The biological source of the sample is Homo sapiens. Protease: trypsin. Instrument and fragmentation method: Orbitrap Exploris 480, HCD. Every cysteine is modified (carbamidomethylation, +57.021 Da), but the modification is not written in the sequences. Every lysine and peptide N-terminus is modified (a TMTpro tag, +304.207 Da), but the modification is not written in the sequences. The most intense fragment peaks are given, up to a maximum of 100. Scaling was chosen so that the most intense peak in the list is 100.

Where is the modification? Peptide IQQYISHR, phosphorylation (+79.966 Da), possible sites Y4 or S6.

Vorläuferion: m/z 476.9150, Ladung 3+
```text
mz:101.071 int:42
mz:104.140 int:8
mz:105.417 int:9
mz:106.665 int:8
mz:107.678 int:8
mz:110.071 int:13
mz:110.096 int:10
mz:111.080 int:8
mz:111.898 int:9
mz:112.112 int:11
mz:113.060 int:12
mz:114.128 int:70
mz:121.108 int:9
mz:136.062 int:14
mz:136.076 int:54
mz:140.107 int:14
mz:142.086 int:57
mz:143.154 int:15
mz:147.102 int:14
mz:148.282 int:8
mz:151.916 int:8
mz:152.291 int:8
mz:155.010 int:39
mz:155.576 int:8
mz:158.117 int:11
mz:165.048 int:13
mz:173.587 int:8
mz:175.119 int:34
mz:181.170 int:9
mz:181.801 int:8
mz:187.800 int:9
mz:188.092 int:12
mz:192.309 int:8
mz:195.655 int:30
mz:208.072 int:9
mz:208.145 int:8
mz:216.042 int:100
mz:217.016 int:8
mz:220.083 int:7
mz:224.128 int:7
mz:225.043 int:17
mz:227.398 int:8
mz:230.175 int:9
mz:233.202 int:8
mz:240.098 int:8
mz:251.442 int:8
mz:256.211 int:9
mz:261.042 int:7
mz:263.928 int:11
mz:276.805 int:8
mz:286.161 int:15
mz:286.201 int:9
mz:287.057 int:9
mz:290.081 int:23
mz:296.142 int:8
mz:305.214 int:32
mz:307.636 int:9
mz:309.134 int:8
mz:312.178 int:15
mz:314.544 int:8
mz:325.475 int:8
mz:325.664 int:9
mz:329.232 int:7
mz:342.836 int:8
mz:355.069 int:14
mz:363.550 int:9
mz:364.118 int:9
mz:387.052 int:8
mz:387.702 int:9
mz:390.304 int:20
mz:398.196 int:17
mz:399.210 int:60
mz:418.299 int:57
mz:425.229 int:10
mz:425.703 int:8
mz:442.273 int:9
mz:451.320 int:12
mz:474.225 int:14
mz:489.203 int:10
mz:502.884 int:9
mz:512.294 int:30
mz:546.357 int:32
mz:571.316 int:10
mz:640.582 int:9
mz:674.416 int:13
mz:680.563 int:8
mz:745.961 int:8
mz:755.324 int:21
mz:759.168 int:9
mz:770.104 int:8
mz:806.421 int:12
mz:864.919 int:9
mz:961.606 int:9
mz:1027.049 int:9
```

Putting the modification on Y4 matches y3 at 399.210 and y4 at 512.294; putting it on S6 does not. The modification is located at Y4, i.e. IQQY[+79.9663]ISHR.

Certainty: 99%
Matched peaks: [(216.042, "imm Y(ph)"), (399.210, "y3"), (418.299, "b1"), (136.076, "imm Y"), (101.071, "imm Q"), (175.119, "y1"), (546.357, "b2"), (305.214, "tag ion"), (512.294, "y4"), (755.324, "y5"), (390.304, "a1"), (312.178, "y2"), (110.071, "imm H"), (674.416, "b3")]